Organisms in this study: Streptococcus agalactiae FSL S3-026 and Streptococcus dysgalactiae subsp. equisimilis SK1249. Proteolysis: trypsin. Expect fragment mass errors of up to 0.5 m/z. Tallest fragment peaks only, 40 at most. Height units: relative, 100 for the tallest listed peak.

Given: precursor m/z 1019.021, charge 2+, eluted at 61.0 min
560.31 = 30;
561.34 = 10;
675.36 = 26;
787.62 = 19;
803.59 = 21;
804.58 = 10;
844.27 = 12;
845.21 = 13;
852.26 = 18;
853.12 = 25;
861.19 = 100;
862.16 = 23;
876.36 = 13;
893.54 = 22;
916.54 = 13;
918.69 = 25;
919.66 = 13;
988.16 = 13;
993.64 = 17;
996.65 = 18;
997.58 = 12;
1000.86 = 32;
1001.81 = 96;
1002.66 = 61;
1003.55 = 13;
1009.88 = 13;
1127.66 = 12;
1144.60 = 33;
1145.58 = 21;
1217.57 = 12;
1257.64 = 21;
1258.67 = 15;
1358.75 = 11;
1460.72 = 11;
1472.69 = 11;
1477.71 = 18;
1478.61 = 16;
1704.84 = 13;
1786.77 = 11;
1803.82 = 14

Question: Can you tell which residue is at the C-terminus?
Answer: K, lysine.

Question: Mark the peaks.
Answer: 560.31 [y5], 675.36 [y6 +D], 803.59 [y7 +K], 916.54 [y8 +L], 1144.60 [y10 +NN], 1257.64 [y11 +L], 1358.75 [y12 +T], 1472.69 [y13 +N], 787.62 [y14 2+ +T], 861.19 [y15 2+ +F], 918.69 [y16 2+ +D], 1477.71 [b13], 1704.84 [b15 +NI], 853.12 [b15 2+], 1803.82 [b16 +V], 1127.66 [y10-NH3], 876.36 [b8-NH3], 1217.57 [b11-NH3], 1460.72 [b13-NH3], 1786.77 [b16-NH3], 893.54 [b8 or b16-H2O 2+], 1009.88 [prec-H2O 2+], 561.34 [y5 13C], 804.58 [y7 13C], 1145.58 [y10 13C], 1258.67 [y11 13C], 1478.61 [b13 13C]

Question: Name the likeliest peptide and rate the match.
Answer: NSDFTNTLNNLKDNIVSK
Probability: 0.99

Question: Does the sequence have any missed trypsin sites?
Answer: 1 skipped, after K12.

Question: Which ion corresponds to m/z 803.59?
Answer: m/z 803.59 is identified as y7, representing the last 7 residues (KDNIVSK), charge 1+.

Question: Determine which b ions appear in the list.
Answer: b13, b15 and b16.

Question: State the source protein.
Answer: DUF1002 domain-containing protein (AX245_09200, A0A0E1EMR7, Streptococcus agalactiae), residues 262 to 279 (other genes whose proteins hold it: 1).